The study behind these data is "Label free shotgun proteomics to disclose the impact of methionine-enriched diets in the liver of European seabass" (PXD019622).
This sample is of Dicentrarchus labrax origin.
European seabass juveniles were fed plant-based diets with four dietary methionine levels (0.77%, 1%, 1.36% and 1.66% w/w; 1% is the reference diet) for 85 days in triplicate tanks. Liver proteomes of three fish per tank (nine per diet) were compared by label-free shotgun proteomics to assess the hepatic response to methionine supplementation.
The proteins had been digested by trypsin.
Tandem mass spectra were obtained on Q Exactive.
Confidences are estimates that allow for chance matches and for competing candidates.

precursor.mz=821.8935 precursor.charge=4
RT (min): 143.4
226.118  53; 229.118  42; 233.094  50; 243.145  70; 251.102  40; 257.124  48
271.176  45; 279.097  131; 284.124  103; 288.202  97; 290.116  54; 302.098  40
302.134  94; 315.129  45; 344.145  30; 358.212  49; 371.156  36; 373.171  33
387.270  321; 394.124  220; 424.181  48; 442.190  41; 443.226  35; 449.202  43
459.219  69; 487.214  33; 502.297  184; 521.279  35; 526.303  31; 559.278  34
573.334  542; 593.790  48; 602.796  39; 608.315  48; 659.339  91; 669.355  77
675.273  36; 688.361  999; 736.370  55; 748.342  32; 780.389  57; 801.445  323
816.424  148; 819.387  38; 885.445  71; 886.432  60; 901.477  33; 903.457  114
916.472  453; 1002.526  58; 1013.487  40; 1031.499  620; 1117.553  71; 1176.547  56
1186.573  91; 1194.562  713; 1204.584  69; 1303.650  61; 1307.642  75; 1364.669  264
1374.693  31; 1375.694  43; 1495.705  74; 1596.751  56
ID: TDNKPLFSVDSVANAETMGIYDDIDADVLR [99%]
Elemental formula: C141H222N36O52S; Precursor mass error: -3.2 ppm; Explained intensity: 94%; Species: Dicentrarchus labrax; Residues whose order the peaks leave open: T1-K4, P5-L6, N14-A15, L29-R30
Labelled peaks:
229.118,int. DI
233.094,int. TM
243.145,int. NK
251.102,int. YD-CO
257.124,int. ANA
271.176,y2-NH3
279.097,int. YD
284.124,int. SVD-H2O
288.202,y2
290.116,int. TMG
302.098,int. DAD
302.134,int. SVD
315.129,int. NAE
344.145,int. DDI
358.212,int. PLF
373.171,int. DSVA
387.270,y3
394.124,int. YDD
442.190,b4-NH3
443.226,b8-H2O++
449.202,int. FSVD
459.219,b4
502.297,y4
559.278,b10++
573.334,y5
593.790,b11-H2O++
602.796,b11++
659.339,int. PLFSVD
669.355,b6
688.361,y6
780.389,b15++
801.445,y7
816.424,b7
885.445,b8-H2O
886.432,b8-NH3
903.457,b8
916.472,y8
1002.526,b9
1013.487,y9-H2O
1031.499,y9
1117.553,b10
1176.547,y10-H2O
1186.573,b11-H2O
1194.562,y10
1204.584,b11
1303.650,b12
1307.642,y11
1364.669,y12
1374.693,b13
1375.694,b13 isotope
1495.705,y13
1596.751,y14